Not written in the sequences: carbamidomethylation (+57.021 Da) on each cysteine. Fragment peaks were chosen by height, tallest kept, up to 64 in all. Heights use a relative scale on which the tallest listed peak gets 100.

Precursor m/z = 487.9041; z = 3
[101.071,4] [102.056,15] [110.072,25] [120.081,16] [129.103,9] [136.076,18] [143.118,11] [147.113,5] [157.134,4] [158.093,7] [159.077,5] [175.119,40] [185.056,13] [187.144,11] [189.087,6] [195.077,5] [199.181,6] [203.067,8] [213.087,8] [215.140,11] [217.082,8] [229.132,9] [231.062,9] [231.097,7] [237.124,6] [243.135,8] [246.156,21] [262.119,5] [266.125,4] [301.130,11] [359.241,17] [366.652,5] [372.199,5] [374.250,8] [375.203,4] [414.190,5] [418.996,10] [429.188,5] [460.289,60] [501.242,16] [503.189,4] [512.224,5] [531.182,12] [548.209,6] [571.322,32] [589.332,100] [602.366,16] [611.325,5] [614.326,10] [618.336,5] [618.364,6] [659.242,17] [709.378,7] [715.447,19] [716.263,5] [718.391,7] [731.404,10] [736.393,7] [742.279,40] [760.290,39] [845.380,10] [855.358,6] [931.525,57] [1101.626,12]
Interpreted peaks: [(175.119, "y_1"), (246.156, "y_2"), (359.241, "y_3"), (460.289, "y_4"), (589.332, "y_5"), (931.525, "y_8"), (231.062, "b_2"), (531.182, "b_4"), (659.242, "b_5"), (760.290, "b_6"), (158.093, "y_1-NH3"), (229.132, "y_2-NH3"), (571.322, "y_5-H2O"), (742.279, "b_6-H2O"), (855.358, "b_7-H2O"), (203.067, "a_2"), (503.189, "a_4"), (187.144, "int(TI-CO)"), (213.087, "int(ET-H2O)"), (215.140, "int(TI)"), (231.097, "int(ET)"), (243.135, "int(IE)"), (266.125, "int(HQ)"), (301.130, "int(YH)"), (429.188, "int(YHQ)"), (101.071, "imm. Q"), (102.056, "imm. E"), (110.072, "imm. H"), (136.076, "imm. Y")]
ID: DDYHQTIETIAR (99%)
PTMs: none
Matched intensity: 68%
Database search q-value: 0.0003
Precursor neutral mass: 1460.690 Da
Stretches of unproven order: Y3-H4

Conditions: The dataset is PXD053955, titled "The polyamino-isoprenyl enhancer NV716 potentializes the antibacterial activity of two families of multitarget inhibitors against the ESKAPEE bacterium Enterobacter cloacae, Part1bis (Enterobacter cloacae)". Taxon: Enterobacter cloacae. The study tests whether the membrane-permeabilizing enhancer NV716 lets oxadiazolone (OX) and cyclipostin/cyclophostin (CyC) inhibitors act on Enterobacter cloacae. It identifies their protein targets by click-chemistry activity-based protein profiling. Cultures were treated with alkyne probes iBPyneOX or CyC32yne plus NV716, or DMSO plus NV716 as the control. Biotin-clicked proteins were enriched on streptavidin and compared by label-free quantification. Conditions of this sample: strain: ATCC 23355; material: cell lysate; extract: streptavidin enrichment of click-labelled proteins. Protease for the digest: trypsin. Acquisition was done on Q Exactive Plus. These are deconvoluted peaks, so an ion of higher charge, the precursor included, can appear at its 1+ m/z.